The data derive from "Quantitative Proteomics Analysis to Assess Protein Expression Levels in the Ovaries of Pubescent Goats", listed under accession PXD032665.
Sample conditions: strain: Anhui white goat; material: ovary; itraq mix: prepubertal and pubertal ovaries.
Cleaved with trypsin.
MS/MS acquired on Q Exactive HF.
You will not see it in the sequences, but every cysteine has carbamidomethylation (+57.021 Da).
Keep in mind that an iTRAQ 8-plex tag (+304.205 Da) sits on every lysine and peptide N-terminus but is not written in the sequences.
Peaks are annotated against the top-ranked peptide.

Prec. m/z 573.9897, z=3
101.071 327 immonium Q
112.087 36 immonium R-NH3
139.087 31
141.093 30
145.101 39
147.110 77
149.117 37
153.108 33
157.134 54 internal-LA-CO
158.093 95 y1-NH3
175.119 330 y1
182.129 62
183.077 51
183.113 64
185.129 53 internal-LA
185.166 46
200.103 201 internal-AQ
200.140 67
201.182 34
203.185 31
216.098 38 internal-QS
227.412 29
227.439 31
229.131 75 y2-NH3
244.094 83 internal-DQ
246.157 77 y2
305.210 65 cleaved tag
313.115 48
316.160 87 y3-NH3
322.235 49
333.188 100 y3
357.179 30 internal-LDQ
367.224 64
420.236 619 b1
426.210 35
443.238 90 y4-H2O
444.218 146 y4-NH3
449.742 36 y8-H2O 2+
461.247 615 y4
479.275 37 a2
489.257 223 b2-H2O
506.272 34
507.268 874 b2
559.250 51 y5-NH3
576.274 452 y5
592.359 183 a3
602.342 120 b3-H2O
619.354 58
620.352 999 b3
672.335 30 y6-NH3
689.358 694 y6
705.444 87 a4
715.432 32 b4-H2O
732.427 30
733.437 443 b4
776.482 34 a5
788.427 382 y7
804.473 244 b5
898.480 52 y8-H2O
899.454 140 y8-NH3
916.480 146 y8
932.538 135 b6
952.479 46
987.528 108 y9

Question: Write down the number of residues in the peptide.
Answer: Number of residues: 13.

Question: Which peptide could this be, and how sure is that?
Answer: N(deam)SILAQVLDQSAR
Probability correct: 99%

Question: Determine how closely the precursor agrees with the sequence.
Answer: Since the calculated m/z is 573.9896, the error works out to +0.2 ppm.

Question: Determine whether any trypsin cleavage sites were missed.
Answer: There are none.

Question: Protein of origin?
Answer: Programmed cell death protein 5 (PDCD5, A0A452DSU1), residues 41 to 53 (shared; other genes: 3).

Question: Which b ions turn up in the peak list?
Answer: b1, b2, b3, b4, b5 and b6.